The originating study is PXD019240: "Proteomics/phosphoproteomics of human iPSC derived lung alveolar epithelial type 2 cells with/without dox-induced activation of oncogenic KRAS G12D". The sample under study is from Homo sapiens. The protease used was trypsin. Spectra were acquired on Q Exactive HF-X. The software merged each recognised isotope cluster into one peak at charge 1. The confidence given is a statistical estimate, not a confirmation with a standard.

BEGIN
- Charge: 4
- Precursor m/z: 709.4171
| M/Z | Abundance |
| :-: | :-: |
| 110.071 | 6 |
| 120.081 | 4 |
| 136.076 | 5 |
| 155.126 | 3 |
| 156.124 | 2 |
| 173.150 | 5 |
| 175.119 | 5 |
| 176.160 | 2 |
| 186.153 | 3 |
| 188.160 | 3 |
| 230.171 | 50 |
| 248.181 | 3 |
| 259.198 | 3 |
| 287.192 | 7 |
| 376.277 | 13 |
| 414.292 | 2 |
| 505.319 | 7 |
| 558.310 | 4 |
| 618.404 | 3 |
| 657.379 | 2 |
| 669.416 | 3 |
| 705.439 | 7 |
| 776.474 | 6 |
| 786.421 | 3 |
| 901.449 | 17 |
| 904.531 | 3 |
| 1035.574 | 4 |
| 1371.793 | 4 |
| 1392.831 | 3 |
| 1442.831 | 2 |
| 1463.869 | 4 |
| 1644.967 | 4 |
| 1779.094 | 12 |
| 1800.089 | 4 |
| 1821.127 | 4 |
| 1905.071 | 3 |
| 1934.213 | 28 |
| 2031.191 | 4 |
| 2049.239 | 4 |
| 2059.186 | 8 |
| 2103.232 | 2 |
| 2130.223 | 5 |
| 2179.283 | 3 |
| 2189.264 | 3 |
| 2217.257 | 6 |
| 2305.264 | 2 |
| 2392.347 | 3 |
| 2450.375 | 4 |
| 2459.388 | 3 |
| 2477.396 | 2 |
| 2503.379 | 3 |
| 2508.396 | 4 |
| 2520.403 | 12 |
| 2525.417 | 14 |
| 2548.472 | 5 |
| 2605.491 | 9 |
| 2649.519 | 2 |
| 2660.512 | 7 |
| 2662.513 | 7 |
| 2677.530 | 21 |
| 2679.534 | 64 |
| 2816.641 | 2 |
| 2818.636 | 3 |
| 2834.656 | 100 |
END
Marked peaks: {"y1+ +K[+229.1629]": 376.277, "y2+ +E": 505.319, "y3+ +I": 618.404, "y4+ +S": 705.439, "y5+ +A": 776.474, "y6+ +Q": 904.531, "y7+ +M": 1035.574, "y8+ +K[+229.1629]": 1392.831, "y9+ +A": 1463.869, "y10+ +K[+229.1629]": 1821.127, "y11+ +I": 1934.213, "y12+ +D": 2049.239, "y17+": 2548.472, "b1+ +[+229.1629]-G": 287.192, "b4+ +PSS": 558.310, "b5+ +V": 657.379, "b6+ +E": 786.421, "b7+ +D": 901.449, "b9+ +IK[+229.1629]": 1371.793, "b10+ +A": 1442.831, "b11+ +K[+229.1629]": 1800.089, "b13+ +MQ": 2059.186, "b14+ +A": 2130.223, "b15+ +S": 2217.257, "b17+ +IE": 2459.388, "a1+": 259.198, "a13+": 2031.191, "a15+": 2189.264, "precursor+": 2834.656, "intact tag": 230.171}
Call: [+229.1629]-GPSSVEDIK[+229.1629]AK[+229.1629]MQASIEK[+229.1629]
Probability: 99%
Competing matches: none found
Calculated monoisotopic mass: 2833.6395 Da | Precursor mass error: -0.1 ppm | Explained intensity: 58% | Bonds covered: 15 of 17 | Measured neutral mass: 2833.639 Da | Residues whose order the peaks leave open: P2-S4